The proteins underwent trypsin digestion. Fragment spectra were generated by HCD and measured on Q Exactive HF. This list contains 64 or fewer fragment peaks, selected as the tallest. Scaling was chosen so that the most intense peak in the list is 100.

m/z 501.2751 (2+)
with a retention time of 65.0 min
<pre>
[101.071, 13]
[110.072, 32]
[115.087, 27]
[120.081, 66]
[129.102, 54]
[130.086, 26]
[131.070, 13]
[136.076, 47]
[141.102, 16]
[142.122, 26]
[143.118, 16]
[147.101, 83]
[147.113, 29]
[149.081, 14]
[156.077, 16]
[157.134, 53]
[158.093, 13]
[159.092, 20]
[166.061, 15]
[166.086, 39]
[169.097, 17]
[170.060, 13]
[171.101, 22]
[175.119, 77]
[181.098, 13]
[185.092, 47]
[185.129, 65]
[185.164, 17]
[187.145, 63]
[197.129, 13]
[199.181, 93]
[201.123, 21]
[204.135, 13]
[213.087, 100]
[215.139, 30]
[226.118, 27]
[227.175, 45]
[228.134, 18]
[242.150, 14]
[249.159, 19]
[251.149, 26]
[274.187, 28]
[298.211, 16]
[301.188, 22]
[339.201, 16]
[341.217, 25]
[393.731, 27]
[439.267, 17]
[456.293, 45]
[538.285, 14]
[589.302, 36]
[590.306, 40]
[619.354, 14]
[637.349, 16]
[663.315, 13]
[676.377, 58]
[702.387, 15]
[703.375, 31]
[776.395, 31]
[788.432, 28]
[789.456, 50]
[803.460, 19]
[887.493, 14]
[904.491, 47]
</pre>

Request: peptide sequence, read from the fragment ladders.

Precursor: m/z 501.2751; charge: 2+; neutral mass: 1000.536 Da.

y series read C-terminus first; origin at water plus a proton (19.018):
y1 175.119: +156.101 = R
y? 456.293: +281.174 = a stretch of undetermined residues
y? 619.354: +163.061 = Y
y? 676.377: +57.023 = G
y? 789.456: +113.079 = L/I
y? 904.491: +115.035 = D
Last y -> MH+ (whole peptide): 97.05 = P

Reading, N- to C-terminus: PDLGY{281.174}R (unresolved stretches are given as masses). L = Leu or Ile.

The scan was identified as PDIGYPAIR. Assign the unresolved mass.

Gap 281.174 -> PAI (281.174)
Its calculated mass is 1000.534 Da, and the precursor gives 1000.536.

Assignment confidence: 99%
Ions assigned: Y immonium at 136.08 | y1-NH3+ at 158.09 | y1+ at 175.12 | a2+ at 185.09 | b2+ at 213.09 | y4-NH3+ at 439.27 | y4+ at 456.29 | y5+ at 619.35 | y6+ at 676.38 | y7+ at 789.46 | y8+ at 904.49